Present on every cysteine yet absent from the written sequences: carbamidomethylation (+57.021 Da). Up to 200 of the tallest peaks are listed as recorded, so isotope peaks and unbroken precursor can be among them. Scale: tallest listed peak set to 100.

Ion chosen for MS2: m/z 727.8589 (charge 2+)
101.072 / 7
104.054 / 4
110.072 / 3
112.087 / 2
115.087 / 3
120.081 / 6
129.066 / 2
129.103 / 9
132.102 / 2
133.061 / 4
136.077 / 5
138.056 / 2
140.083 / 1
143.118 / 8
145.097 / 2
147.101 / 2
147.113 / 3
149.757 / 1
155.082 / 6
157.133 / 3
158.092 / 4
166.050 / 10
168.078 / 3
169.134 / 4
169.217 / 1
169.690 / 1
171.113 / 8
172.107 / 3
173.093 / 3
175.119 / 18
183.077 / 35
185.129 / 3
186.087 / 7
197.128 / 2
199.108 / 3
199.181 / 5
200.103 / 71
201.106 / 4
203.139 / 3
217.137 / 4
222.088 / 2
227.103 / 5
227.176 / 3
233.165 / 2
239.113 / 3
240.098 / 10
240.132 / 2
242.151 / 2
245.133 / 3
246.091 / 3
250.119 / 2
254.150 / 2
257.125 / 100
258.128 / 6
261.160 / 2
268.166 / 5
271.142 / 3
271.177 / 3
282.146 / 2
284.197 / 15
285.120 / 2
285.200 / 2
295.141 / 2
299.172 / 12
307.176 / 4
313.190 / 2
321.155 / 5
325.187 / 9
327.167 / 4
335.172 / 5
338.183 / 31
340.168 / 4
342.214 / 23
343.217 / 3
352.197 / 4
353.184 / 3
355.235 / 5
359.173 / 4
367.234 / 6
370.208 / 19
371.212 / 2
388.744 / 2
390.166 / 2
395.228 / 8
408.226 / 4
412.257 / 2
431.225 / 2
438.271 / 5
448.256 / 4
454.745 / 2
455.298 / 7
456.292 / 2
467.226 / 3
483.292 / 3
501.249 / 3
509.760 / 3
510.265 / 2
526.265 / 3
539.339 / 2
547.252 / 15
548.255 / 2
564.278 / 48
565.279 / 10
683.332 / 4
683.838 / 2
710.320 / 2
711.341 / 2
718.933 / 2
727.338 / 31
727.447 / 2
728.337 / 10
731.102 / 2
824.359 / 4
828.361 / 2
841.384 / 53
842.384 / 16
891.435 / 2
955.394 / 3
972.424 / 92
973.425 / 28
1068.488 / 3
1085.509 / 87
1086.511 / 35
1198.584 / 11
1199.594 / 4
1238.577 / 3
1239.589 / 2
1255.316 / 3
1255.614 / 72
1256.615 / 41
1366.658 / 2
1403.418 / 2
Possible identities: {"AQGLLMNYPEYR": "very strong, 99%"}
Modified residues: none
Mass error: +0.6 ppm
Bonds covered: 9 of 11
Precursor neutral mass: 1453.703 Da
Peptide ends: one end was not made by the enzyme
Order not fixed by the main ion series: A1-Q2, N7-Y8
Labelled peaks: 101.07 = imm Q, 104.05 = imm M, 112.09 = imm R-NH3, 136.08 = imm Y, 143.12 = internal GL-CO, 158.09 = y1-NH3, 171.11 = internal GL, 172.11 = a2, 175.12 = y1, 183.08 = b2-NH3, 186.09 = internal QG, 199.11 = internal PE-CO, 199.18 = internal LL-CO, 200.10 = b2, 201.11 = b2 isotope, 217.14 = internal LM-CO, 227.10 = internal PE, 227.18 = internal LL, 239.11 = b3-H2O, 240.10 = b3-NH3, 245.13 = internal LM, 246.09 = internal MN, 257.13 = b3, 258.13 = b3 isotope, 284.20 = internal GLL, 285.20 = internal GLL isotope, 299.17 = internal QGL, 321.16 = y2-NH3, 338.18 = y2, 342.21 = a4, 343.22 = a4 isotope, 352.20 = b4-H2O, 353.18 = b4-NH3, 359.17 = internal LMN, 370.21 = b4, 371.21 = b4 isotope, 390.17 = internal YPE, 412.26 = internal QGLL, 455.30 = a5, 467.23 = y3, 483.29 = b5, 547.25 = y4-NH3, 548.26 = y4-NH3 isotope, 564.28 = y4, 565.28 = y4 isotope, 683.33 = y11-H2O 2+, 683.84 = y11-H2O 2+ isotope, 710.32 = y5-NH3, 824.36 = y6-NH3, 841.38 = y6, 842.38 = y6 isotope, 891.44 = b8, 955.39 = y7-NH3, 972.42 = y7, 973.43 = y7 isotope, 1068.49 = y8-NH3, 1085.51 = y8, 1086.51 = y8 isotope, 1198.58 = y9, 1199.59 = y9 isotope, 1238.58 = y10-NH3, 1239.59 = y10-NH3 isotope, 1255.61 = y10, 1256.62 = y10 isotope, 1366.66 = y11-NH3

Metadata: The proteins had been digested by trypsin. The peptide ions were fragmented by HCD; the mass spectrometer was Q Exactive HF.